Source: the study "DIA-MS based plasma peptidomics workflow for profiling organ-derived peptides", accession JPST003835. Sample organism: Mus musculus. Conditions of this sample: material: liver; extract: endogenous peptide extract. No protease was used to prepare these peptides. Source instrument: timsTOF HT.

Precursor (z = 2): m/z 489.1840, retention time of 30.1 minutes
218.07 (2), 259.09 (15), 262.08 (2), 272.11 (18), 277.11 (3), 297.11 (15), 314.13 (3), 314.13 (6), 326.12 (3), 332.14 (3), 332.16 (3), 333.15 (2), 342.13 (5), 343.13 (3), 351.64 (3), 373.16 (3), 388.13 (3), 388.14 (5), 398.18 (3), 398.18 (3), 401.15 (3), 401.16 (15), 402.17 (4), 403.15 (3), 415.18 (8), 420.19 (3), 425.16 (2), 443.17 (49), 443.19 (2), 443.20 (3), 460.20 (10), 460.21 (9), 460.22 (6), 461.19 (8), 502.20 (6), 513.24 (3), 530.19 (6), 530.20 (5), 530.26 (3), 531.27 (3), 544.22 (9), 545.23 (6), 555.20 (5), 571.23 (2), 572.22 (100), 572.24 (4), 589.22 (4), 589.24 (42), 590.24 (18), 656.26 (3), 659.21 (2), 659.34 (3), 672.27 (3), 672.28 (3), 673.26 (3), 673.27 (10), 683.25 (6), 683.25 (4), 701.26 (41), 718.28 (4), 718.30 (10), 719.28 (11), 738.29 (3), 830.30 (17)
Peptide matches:
1) PSEEEEEE (85%)
Molecular formula: C38H56N8O22; Monoisotopic mass: 976.3509 Da; Error: +2.6 ppm; Matched intensity: 44%; Observed mass: 976.353 Da
Peak identities: 259.09 -> y2-H2O, 277.11 -> y2, 314.13 -> b3, 388.13 -> y3-H2O, 425.16 -> b4-H2O, 443.17 -> b4, 572.22 -> b5, 673.27 -> a6, 683.25 -> b6-H2O, 701.26 -> b6, 830.30 -> b7